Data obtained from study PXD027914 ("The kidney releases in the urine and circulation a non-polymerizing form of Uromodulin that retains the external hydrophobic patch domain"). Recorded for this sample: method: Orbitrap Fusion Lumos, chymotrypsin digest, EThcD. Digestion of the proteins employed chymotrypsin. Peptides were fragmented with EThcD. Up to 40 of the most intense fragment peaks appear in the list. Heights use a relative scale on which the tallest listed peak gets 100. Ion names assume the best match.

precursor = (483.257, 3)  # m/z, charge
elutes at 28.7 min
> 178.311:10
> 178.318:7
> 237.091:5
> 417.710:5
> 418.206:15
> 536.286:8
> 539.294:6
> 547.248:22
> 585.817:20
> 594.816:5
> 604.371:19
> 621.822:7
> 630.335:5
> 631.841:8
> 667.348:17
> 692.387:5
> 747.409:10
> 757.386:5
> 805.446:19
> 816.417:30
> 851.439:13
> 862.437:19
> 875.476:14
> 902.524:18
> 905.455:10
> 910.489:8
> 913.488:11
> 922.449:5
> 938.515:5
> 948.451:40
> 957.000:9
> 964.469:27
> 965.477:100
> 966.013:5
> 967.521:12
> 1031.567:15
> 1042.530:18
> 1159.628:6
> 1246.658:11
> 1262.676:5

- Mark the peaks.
  c4 at 418.206; z4 at 536.286; c5 at 547.248; c10++ at 585.817; y10++ at 631.841; c11++ at 667.348; z5 at 692.387; c7 at 757.386; z7 at 902.524; c8 at 913.488; z8 at 1031.567; c9 at 1042.530; z9 at 1159.628; z10 at 1246.658; y10 at 1262.676

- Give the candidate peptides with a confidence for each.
  QGSQELPREKYL, probability 99%

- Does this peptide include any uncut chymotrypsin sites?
  1 (after Y11).